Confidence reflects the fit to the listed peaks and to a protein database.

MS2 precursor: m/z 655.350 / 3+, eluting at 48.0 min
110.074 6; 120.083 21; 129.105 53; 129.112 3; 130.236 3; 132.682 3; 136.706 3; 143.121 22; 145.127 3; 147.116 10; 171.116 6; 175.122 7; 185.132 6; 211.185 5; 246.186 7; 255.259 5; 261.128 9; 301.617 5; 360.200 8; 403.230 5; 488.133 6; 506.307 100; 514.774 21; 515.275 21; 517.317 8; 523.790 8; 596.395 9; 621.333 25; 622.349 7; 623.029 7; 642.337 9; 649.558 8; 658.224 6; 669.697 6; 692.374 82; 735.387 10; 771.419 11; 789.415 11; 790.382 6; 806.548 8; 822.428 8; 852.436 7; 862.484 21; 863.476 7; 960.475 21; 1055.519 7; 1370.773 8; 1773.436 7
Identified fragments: 506.307 = y4 | 692.374 = y6 | 621.333 = y5 | 120.083 = immonium F | 403.230 = y7++
Putative IDs:
  AKGLKPMDFNGLADPYVK - 0.60
Neutral mass: 1963.028 Da

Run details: The sample originates from Homo sapiens. Protein cleavage by trypsin. Frag. method: HCD.